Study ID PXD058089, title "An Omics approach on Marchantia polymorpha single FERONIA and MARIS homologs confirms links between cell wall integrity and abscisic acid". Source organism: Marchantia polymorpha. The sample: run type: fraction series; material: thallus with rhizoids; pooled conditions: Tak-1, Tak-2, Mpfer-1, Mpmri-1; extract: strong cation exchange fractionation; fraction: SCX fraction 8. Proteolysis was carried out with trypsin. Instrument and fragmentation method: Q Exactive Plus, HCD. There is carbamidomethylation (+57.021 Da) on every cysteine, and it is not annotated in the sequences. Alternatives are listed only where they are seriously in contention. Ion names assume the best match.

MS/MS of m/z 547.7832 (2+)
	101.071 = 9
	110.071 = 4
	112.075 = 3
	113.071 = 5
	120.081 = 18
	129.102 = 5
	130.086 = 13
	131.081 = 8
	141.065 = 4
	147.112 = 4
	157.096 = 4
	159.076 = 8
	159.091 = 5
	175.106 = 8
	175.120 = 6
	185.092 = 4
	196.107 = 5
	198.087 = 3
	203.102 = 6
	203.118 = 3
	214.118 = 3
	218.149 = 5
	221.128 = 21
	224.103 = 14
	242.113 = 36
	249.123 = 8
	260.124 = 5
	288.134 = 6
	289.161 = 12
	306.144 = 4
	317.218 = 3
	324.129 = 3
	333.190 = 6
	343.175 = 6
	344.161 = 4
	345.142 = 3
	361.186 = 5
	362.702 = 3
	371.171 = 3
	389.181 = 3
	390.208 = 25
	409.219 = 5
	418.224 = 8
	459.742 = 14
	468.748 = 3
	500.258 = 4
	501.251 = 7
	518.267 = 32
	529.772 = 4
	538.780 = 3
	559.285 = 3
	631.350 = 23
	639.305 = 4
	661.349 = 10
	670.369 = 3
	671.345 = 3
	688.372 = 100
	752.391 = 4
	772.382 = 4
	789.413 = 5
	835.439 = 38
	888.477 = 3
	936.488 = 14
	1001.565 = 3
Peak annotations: 175.120 y(1) +R | 289.161 y(3) +GG | 390.208 y(4) +T | 518.267 y(5) +Q | 631.350 y(6) +L | 688.372 y(7) +G | 835.439 y(8) +F | 418.224 y(8)²⁺ | 936.488 y(9) +T | 468.748 y(9)²⁺ | 159.076 b(2) +GT | 260.124 b(3) +T | 500.258 y(5)-H2O | 671.345 y(7)-NH3 | 409.219 y(8)-H2O²⁺ | 459.742 y(9)-H2O²⁺ | 141.065 b(2)-H2O | 242.113 b(3)-H2O | 389.181 b(4)-H2O | 559.285 b(6)-H2O | 131.081 a(2) | 538.780 prec-H2O²⁺ | 175.106 internal TT-CO | 185.092 internal TT-H2O | 203.102 internal TT | 221.128 internal TF-CO | 249.123 internal TF | 288.134 internal TFG-H2O | 306.144 internal TFG | 101.071 Q immonium | 120.081 F immonium
Best candidate: GTTFGLQTGGR, 0.99
Modified residues: none
Elemental formula: C46H75N15O16
Monoisotopic mass: 1093.5516 Da
Precursor error: +0.2 ppm
Cleavages seen: 8 of 10
Protein match: coproporphyrinogen oxidase (AXG93_1615s1590, A0A176VWI0)
Species: Marchantia polymorpha